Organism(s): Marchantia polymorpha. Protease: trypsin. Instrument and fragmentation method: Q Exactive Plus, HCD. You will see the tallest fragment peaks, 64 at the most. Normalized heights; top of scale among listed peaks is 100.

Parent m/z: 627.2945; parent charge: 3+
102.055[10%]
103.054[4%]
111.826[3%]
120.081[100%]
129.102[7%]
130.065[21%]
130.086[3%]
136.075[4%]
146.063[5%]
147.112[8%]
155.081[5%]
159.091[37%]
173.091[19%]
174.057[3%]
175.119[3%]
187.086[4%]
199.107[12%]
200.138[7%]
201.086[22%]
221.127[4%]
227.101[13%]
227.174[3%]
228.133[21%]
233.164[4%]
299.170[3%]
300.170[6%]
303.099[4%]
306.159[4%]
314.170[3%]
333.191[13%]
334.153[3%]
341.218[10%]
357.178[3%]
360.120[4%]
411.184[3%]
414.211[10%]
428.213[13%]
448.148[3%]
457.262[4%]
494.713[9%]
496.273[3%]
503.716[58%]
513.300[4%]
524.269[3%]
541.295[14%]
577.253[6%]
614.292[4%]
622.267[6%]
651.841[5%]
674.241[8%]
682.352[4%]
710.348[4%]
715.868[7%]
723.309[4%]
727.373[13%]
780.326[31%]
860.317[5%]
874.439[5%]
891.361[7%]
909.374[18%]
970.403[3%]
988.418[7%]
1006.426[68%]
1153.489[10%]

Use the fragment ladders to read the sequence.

The precursor m/z of 627.2945 at charge 3+ translates to a neutral mass of 1878.862 Da.

y series | from C-terminus | start H2O + H+ (19.018):
y1 147.112: +128.094 = K
y2 333.191: +186.079 = W
y4 622.267: +289.076 = possibly C(+57.02) + E
y5 723.309: +101.042 = T
y6 780.326: +57.017 = G
y7 909.374: +129.048 = E
y8 1006.426: +97.052 = P
y9 1153.489: +147.063 = F
The gap from the last y ion to the whole peptide (MH+) is 726.38, which corresponds to an unresolved gap

b series from the N-terminal end, starting value H+ (1.007):
b2 201.086: +200.079 = possibly A + E
b3 314.170: +113.084 = L/I
b4 428.213: +114.043 = N
b5 541.295: +113.082 = L/I
b6 727.373: +186.078 = W
b7 874.439: +147.066 = F

So far the sequence reads (200.079 Da)LNLWFPEGT(289.076 Da)WK, with masses in place of the unread parts. Read L as L or I.

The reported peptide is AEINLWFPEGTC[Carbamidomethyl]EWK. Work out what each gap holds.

200.079: AE, 200.080 by calculation
289.076: C[Carbamidomethyl]E, 289.073 by calculation
The whole peptide comes to 1878.861 Da, against 1878.862 measured.

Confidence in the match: very high, 99%
Assignments:
mz,ion
102.055,immonium E
120.081,immonium F
129.102,y1-H2O
130.086,y1-NH3
147.112,y1
159.091,immonium W
173.091,a2
199.107,internal PE-CO
200.138,internal IN-CO
201.086,b2
227.101,internal PE
228.133,internal IN
300.170,internal LW
306.159,internal WF-CO
314.170,b3
333.191,y2
334.153,internal WF
341.218,internal INL
357.178,internal EIN
411.184,b4-NH3
414.211,internal NLW
428.213,b4
448.148,internal EGTC[Carbamidomethyl]
494.713,y8-H2O++
503.716,y8++
513.300,a5
524.269,b5-NH3
541.295,b5
577.253,y9++
622.267,y4
674.241,internal PEGTC[Carbamidomethyl]E
710.348,b6-NH3
723.309,y5
727.373,b6
780.326,y6
874.439,b7
891.361,y7-H2O
909.374,y7
988.418,y8-H2O
1006.426,y8
1153.489,y9